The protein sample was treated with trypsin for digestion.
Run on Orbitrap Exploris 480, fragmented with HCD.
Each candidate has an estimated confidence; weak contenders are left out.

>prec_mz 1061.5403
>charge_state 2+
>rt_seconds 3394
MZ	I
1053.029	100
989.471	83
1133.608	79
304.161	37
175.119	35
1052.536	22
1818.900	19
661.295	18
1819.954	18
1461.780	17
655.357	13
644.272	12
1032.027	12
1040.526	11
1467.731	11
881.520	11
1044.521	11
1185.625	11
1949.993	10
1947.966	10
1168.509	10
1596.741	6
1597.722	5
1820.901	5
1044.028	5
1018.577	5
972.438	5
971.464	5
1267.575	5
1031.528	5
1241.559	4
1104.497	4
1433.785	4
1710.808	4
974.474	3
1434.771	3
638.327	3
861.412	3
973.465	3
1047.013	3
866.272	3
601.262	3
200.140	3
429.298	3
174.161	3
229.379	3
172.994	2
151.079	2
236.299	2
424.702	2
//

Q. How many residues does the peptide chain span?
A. 18 amino acid residues.

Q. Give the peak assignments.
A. 175.119 [y1]; 304.161 [y2]; 661.295 [y5]; 861.412 [y7]; 989.471 [y8]; 1104.497 [y9]; 1241.559 [y10]; 1467.731 [y12]; 1710.808 [y14]; 655.357 [b6]; 881.520 [b8]; 1018.577 [b9]; 1133.608 [b10]; 1461.780 [b13]; 1818.900 [b16]; 1947.966 [b17]; 974.474 [b17^2+]; 644.272 [y5-17]; 971.464 [y8-18]; 972.438 [y8-17]; 638.327 [b6-17]; 1433.785 [a13]; 1052.536 [parent-18^2+]; 1053.029 [parent-17^2+]

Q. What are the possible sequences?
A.
1. RAALNEIIHDQSLPMEER, almost certain

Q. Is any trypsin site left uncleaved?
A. It contains 1, located after R1.